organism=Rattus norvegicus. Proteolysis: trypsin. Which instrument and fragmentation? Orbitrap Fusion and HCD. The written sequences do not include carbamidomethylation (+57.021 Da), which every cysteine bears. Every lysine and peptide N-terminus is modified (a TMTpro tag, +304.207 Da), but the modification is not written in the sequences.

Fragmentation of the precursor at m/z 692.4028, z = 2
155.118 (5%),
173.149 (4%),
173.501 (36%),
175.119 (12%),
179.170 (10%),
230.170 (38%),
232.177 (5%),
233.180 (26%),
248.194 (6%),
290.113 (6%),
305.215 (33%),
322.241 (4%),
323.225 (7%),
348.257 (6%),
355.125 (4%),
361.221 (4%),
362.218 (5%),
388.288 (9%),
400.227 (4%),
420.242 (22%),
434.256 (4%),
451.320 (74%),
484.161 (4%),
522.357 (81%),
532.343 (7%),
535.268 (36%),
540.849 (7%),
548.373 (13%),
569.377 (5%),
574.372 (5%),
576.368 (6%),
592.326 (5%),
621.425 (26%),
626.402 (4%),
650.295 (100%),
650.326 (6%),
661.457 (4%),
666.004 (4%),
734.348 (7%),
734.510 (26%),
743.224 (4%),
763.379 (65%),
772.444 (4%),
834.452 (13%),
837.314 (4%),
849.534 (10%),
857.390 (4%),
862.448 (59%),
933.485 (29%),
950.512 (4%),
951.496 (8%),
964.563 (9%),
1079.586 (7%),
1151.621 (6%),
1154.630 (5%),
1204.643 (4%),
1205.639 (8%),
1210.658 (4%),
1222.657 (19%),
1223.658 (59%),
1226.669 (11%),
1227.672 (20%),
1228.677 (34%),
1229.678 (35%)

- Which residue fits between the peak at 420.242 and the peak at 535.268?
  The residue mass of aspartate (D) is 115.027, which matches the gap of 115.026.

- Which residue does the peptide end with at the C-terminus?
  Lysine (K).

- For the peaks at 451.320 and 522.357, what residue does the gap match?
  The separation is 71.037, consistent with alanine (A) at residue mass 71.037.

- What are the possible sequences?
  DDDLVAK
Confidence: confident, 99%

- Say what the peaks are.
  650.295,b3
522.357,y2
451.320,y1
763.379,b4
862.448,b5
535.268,b2
305.215,intact tag
933.485,b6
621.425,y3
734.510,y4
420.242,b1
834.452,a5
849.534,y5
964.563,y6

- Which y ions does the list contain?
  y1, y2, y3, y4, y5 and y6.

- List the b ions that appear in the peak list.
  b1, b2, b3, b4, b5 and b6.

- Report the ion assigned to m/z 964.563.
  m/z 964.563 is due to y6, that is, the last 6 residues (DDLVAK), charge 1+.

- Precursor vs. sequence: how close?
  Since the calculated m/z is 692.4024, the error works out to +0.6 ppm.